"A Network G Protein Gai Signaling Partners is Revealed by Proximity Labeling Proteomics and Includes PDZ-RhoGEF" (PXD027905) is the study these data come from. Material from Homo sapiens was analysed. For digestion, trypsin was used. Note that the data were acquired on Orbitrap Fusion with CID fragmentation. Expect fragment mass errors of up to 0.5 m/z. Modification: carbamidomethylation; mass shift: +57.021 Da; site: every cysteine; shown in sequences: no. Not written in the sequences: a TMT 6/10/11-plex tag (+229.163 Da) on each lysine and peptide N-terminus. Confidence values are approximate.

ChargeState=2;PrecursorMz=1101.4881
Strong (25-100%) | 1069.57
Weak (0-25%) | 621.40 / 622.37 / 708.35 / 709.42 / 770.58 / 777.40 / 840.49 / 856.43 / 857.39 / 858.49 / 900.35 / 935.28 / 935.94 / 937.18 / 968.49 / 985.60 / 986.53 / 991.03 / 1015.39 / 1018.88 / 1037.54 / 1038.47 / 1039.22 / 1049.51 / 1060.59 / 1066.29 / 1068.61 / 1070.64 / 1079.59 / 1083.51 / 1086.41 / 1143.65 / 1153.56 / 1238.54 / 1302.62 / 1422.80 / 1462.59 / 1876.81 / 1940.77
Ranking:
1) M[Oxidation]SYLTAM[Oxidation]GADYLSCDSR	90%
Modified residues: oxidation on M1 and oxidation on M7; Chemical formula: C88[13C]4H145N22[15N]O33S3; Mass error: -1.2 ppm; Bond coverage: 2 of 16; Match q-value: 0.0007; Taxon: Homo sapiens; Observed mass: 2200.962 Da; Stretches of unproven order: M1-D10, Y11-D15, S16-R17
Peak labels: 1069.57 y9-17 | 1068.61 y9-18 | 900.35 y7 | 1302.62 b10 | 1940.77 b15 | 1070.64 y9-17 M+1